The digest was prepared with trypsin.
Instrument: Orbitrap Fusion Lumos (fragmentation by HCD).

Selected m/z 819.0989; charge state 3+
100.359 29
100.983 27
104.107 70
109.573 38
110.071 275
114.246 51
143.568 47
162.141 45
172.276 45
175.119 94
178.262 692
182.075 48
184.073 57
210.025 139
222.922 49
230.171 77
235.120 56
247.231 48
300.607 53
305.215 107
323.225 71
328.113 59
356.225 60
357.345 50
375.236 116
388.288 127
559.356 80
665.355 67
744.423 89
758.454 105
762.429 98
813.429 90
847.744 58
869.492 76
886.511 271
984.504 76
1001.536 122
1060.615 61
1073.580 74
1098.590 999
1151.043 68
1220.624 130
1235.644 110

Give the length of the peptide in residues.
The peptide has 19 residues.

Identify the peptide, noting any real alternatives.
* EAEK(tmtpro)LESEHPDQAQAILSR (confidence 99%)

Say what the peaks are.
Imm-H at 110.071 | y1 at 175.119 | internal-HP at 235.120 | cleaved tag at 305.215 | y3 at 375.236 | y5 at 559.356 | b4-H2O at 744.423 | y7 at 758.454 | b4 at 762.429 | parent-NH3³⁺ at 813.429 | y8-NH3 at 869.492 | y8 at 886.511 | y9 at 1001.536 | b7-H2O at 1073.580 | y10 at 1098.590 | b8 at 1220.624 | y11 at 1235.644

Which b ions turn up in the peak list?
b4 and b8.

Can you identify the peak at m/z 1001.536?
m/z 1001.536 corresponds to y9, i.e. the last 9 residues (DQAQAILSR), charge 1+.

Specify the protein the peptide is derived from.
Spectrin beta chain, non-erythrocytic 1 (Sptbn1, Q62261), residues 1018 to 1036.